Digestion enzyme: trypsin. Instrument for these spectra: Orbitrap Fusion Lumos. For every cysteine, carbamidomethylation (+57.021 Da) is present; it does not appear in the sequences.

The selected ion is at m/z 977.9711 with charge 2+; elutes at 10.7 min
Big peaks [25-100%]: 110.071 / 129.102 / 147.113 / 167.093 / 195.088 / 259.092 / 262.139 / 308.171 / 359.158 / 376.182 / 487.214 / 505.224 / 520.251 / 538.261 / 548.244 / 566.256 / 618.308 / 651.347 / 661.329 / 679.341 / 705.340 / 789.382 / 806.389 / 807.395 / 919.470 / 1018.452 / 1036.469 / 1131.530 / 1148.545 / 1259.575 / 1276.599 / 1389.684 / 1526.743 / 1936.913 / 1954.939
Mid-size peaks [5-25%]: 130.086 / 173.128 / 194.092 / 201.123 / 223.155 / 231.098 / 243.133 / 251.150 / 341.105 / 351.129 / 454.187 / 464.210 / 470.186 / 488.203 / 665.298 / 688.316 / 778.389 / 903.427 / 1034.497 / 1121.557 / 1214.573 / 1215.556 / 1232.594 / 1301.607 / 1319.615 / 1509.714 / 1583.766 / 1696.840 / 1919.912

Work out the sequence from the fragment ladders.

The uncharged mass of the precursor at m/z 977.9711 (2+) is 1953.928 Da.

y ladder as read from the C-terminus, with water plus a proton (19.018) as the base:
y1 147.113: +128.095 = K
y2 262.139: +115.026 = D
y3 376.182: +114.043 = N
y4 505.224: +129.042 = E
y5 618.308: +113.084 = L/I
y6 705.340: +87.032 = S
y7 806.389: +101.049 = T
y8 919.470: +113.081 = L/I
y9 1034.497: +115.027 = D
y10 1148.545: +114.048 = N
y11 1276.599: +128.054 = Q
y12 1389.684: +113.085 = L/I
y13 1526.743: +137.059 = H
y14 1583.766: +57.023 = G
y15 1696.840: +113.074 = L/I
Delta (MH+ - last y): 258.09 = a gap consistent with E + E

The b ladder begins at 1.007 (a proton) and is read from the N-terminus:
b2 259.092: +258.085 = a gap consistent with E + E
b 566.256: +307.164 = residues not identified by this step
b 679.341: +113.085 = L/I
b 807.395: +128.054 = Q
b 1036.469: +229.074 = a gap that may be D + N (this step gives no order)

Sequence with mass gaps: (258.085 Da)LGHLQNDLTSLENDK. I and L are not distinguished.

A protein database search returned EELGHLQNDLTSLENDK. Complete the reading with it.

The gap of 258.085 is EE, calculated 258.085.
Whole peptide: calculated 1953.928 Da, measured 1953.928.

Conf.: 99%
Ions assigned: 376.182 y(3); 566.256 b(5); 538.261 a(5); 110.071 immonium H; 262.139 y(2); 705.340 y(6); 1148.545 y(10); 505.224 y(4); 1036.469 b(9); 548.244 b(5)-H2O; 679.341 b(6); 1018.452 b(9)-H2O; 308.171 internal-LGH; 807.395 b(7); 1259.575 y(11)-NH3; 1389.684 y(12); 651.347 a(6); 359.158 y(3)-NH3; 618.308 y(5); 147.113 y(1); 1276.599 y(11); 1954.939 prec; 789.382 b(7)-H2O; 919.470 y(8); 129.102 y(1)-H2O; 1526.743 y(13); 487.214 y(4)-H2O; 259.092 b(2); 806.389 y(7); 195.088 internal-GH; 661.329 b(6)-H2O; 167.093 internal-GH-CO; 130.086 y(1)-NH3; 251.150 internal-HL; 1319.615 b(12)-H2O; 1034.497 y(9); 231.098 a(2); 903.427 b(8)-H2O; 1232.594 b(11)-H2O; 1583.766 y(14); 488.203 y(4)-NH3; 223.155 internal-HL-CO; 1509.714 y(13)-NH3; 201.123 internal-SL; 1696.840 y(15); 173.128 internal-SL-CO; 243.133 internal-EL; 688.316 y(6)-NH3